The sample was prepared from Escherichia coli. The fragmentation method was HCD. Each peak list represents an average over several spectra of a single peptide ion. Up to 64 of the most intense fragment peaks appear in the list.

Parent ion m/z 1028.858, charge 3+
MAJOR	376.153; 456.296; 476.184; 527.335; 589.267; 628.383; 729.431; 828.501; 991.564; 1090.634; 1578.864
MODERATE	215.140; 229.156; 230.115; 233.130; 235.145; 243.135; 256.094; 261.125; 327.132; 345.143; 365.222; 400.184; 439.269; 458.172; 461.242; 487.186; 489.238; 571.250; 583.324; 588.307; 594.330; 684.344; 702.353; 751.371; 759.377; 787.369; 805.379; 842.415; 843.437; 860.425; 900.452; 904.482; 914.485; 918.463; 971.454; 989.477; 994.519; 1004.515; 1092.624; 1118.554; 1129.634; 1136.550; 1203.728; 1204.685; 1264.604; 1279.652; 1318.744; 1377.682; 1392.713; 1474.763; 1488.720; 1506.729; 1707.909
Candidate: DASAMILGTEFQLEPYDIVYVTTAPLAR, 99%
Elemental formula: C140H218N32O44S | Calculated mass: 3083.5525 Da | Share of listed intensity explained: 81% | Taxon: Escherichia coli
Fragment annotation: {"215.140": "internal-LE-CO", "230.115": "internal-ASA", "233.130": "internal-PY-CO", "243.135": "internal-LE", "256.094": "b3-H2O", "261.125": "internal-PY", "327.132": "b4-H2O", "345.143": "b4", "365.222": "y7++", "376.153": "internal-PYD", "439.269": "y4-NH3", "456.296": "y4", "458.172": "b5-H2O", "476.184": "b5", "489.238": "internal-PYDI", "527.335": "y5", "588.307": "internal-PYDIV", "589.267": "b6", "628.383": "y6", "684.344": "b7-H2O", "702.353": "b7", "729.431": "y7", "751.371": "internal-PYDIVY", "759.377": "b8", "828.501": "y8", "842.415": "b9-H2O", "860.425": "b9", "971.454": "b10-H2O", "989.477": "b10", "991.564": "y9", "1090.634": "y10", "1203.728": "y11", "1264.604": "b12", "1318.744": "y12", "1377.682": "b13", "1488.720": "b14-H2O", "1506.729": "b14", "1578.864": "y14", "1707.909": "y15"}